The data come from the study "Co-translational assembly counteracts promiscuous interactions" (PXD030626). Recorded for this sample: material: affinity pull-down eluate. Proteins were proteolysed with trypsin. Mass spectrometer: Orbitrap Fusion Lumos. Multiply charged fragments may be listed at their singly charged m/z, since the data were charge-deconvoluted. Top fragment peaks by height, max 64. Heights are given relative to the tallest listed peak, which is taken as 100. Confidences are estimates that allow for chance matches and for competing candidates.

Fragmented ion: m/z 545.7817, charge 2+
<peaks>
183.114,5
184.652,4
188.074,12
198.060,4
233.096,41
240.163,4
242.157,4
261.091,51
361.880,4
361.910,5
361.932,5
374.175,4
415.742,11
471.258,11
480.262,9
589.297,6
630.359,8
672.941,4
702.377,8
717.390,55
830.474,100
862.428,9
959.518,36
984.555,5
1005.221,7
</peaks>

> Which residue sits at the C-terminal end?
The residue is lysine (K).

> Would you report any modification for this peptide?
The answer is no.

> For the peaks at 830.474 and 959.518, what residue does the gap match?
With a residue mass of 129.043, glutamate (E) matches the gap of 129.044.

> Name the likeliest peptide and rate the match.
MELSTRPEK
Confidence: 0.99
Alternatives: none in contention

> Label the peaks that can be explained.
233.10 -> a2 | 261.09 -> b2 | 374.18 -> b3 | 415.74 -> y7++ | 471.26 -> y8-H2O++ | 480.26 -> y8++ | 630.36 -> y5 | 717.39 -> y6 | 830.47 -> y7 | 959.52 -> y8

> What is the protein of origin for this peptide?
Threonine--tRNA ligase, cytoplasmic (THS1, P04801), residues 503 to 511.